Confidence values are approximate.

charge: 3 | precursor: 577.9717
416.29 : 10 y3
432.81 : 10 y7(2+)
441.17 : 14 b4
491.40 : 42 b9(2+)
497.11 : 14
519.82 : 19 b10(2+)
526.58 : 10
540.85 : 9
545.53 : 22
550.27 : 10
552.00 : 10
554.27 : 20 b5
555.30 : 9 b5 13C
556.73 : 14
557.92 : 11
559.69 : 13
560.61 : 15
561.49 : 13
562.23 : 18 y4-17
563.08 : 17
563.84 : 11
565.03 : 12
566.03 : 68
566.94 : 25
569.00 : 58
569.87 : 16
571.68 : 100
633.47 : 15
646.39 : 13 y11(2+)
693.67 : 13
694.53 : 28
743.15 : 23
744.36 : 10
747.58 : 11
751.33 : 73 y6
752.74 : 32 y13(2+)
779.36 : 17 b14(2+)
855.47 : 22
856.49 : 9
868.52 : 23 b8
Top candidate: NLNVLGEQLGDYQLR
Probability: 99%
Alternatives: n/a
Modified residues: none | Chemical formula: C75H122N22O25 | Calculated monoisotopic mass: 1730.8951 Da | Cleavages seen: 8 of 14

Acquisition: Organisms in this study: Bathymodiolus thermophilus and Bathymodiolus azoricus. The protease here was trypsin. Low-resolution MS/MS; allow 0.5 m/z on fragment masses.